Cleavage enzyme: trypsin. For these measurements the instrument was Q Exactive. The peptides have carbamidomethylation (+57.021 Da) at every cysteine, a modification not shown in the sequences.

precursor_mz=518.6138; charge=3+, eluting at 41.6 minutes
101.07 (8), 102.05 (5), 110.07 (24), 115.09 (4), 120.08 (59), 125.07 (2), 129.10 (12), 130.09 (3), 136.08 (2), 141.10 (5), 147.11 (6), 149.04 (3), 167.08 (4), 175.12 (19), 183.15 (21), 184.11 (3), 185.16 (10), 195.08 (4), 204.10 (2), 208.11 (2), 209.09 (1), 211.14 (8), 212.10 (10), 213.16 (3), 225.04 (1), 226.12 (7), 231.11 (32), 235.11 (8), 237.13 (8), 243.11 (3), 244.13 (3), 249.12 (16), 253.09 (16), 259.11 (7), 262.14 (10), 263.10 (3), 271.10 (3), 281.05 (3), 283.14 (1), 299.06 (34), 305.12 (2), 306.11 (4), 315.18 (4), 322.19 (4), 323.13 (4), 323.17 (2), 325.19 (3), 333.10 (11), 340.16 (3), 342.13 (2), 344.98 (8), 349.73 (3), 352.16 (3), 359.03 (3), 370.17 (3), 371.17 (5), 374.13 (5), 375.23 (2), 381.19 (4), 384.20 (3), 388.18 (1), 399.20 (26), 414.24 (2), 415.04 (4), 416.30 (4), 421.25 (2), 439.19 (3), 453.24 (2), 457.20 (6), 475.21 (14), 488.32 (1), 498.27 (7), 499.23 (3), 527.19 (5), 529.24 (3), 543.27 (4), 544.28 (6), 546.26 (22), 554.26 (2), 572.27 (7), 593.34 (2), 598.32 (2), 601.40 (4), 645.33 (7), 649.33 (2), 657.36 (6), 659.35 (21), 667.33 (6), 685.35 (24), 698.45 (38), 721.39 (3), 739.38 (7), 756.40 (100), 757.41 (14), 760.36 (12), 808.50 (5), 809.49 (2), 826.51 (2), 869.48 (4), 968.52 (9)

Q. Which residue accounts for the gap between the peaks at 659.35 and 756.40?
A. The observed gap, 97.05, agrees with the residue mass of proline (P), 97.05.

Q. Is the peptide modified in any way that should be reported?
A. None.

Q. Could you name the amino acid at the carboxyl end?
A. Arginine, symbol R.

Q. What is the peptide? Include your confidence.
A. DKGSSPIIPLNQER
Match probability: 0.99
Lower-ranked matches: none found

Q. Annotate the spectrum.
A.
m/z 101.07: Q immonium
m/z 102.05: E immonium
m/z 175.12: y1
m/z 226.12: b2-H2O
m/z 244.13: b2
m/z 283.14: b3-H2O
m/z 325.19: internal-PLN
m/z 370.17: b4-H2O
m/z 388.18: b4
m/z 453.24: internal-PLNQ
m/z 457.20: b5-H2O
m/z 475.21: b5
m/z 529.24: y4-NH3
m/z 546.26: y4
m/z 572.27: b6
m/z 657.36: a7
m/z 659.35: y5
m/z 667.33: b7-H2O
m/z 685.35: b7
m/z 739.38: y6-NH3
m/z 756.40: y6
m/z 869.48: y7
Further peaks fit a co-eluting peptide: NPQPLITVR (2+), giving b2 212.10, b3 340.16, y3 375.23, y4 488.32, y5 601.40, y6 698.45, y7 826.51